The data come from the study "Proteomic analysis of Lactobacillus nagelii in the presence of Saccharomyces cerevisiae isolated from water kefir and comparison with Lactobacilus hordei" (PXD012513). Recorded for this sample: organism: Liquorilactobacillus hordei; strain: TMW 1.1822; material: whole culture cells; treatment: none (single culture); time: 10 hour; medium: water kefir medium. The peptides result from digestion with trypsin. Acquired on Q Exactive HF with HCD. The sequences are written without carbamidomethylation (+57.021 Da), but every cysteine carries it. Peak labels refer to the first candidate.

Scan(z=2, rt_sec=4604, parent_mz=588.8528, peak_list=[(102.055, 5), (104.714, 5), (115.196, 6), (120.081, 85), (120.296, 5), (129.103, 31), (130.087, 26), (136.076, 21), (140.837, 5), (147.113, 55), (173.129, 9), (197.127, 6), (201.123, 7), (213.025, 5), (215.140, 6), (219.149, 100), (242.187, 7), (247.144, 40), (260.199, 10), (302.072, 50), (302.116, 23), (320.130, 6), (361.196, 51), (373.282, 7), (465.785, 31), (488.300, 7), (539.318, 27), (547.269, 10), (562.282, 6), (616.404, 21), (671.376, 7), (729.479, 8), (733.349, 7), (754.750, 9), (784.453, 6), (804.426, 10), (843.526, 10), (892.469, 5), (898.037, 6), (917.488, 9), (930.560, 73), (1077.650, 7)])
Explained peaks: 120.081 [immonium F]; 129.103 [y1-H2O]; 130.087 [y1-NH3]; 147.113 [y1]; 219.149 [a2]; 242.187 [y2-H2O]; 247.144 [b2]; 260.199 [y2]; 373.282 [y3]; 465.785 [y8(2+)]; 488.300 [y4]; 539.318 [y9(2+)]; 616.404 [y5]; 671.376 [b6-H2O]; 729.479 [y6]; 804.426 [b7]; 843.526 [y7]; 930.560 [y8]
Possible peptides:
  VFSNIKDILK (prob. 99%)
Chemical formula: C55H93N13O15 | Monoisotopic mass: 1175.6914 Da | Precursor error: -0.3 ppm | Matched intensity: 67% | Order taken from the database: none